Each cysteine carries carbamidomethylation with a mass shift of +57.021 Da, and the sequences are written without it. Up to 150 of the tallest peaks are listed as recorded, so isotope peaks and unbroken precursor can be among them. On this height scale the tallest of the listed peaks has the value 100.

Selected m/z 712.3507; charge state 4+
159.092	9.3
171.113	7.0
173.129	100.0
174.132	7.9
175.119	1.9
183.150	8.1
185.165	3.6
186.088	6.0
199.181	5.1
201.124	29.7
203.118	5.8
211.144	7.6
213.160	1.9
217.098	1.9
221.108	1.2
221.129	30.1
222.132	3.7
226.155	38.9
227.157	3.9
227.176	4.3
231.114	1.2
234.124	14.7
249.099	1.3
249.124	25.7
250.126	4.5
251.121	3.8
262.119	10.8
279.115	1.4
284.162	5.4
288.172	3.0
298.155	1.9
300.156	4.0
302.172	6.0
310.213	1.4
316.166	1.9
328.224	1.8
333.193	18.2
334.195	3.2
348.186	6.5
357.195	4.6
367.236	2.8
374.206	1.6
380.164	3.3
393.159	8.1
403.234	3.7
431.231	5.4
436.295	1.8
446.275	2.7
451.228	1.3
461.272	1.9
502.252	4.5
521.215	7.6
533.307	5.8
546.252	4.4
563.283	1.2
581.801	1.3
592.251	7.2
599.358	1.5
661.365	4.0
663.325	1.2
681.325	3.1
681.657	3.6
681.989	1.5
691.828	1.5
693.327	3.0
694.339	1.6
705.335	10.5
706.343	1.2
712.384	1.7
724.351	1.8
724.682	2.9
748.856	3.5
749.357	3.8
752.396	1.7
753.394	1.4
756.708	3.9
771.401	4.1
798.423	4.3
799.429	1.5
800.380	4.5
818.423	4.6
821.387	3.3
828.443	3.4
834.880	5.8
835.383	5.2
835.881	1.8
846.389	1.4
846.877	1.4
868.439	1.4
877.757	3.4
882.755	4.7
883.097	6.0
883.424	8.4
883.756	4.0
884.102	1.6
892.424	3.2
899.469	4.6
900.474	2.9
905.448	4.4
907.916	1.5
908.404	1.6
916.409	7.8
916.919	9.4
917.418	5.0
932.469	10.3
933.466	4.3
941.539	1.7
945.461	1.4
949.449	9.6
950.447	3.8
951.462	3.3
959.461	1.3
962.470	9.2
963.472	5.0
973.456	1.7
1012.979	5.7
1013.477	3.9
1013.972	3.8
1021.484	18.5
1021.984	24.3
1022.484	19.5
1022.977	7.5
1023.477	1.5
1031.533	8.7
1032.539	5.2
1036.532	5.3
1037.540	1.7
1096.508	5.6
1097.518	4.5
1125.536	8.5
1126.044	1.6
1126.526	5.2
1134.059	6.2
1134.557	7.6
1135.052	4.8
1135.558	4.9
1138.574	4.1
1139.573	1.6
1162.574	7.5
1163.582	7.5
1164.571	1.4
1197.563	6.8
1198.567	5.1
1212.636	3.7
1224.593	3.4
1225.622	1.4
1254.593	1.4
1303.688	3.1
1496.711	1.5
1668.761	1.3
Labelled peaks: -
Peptide call: no peptide assigned

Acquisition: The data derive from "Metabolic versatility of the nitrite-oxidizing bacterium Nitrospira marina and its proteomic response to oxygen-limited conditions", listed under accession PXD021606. The origin of the sample is Nitrospira marina Nb-295. Nitrospira marina Nb-295 genome was analysed and its physiology tested; the proteome was compared between cultures grown at atmospheric O2 (~200 µM) and O2-limiting conditions (~5.6 µM). Cells were harvested in exponential growth from replicate cultures of each treatment and analysed by shotgun proteomics with spectral counting. Filtered fixed cells lysed in SDS buffer; tube-gel trypsin digestion with reduction/alkylation; nanoLC C18 160 min gradient on Q Exactive Orbitrap, data-dependent top 15 MS/MS, m/z 380-1580. Experimental condition: strain: Nb-295; material: cells. Enzyme: trypsin. Acquisition was done on Q Exactive.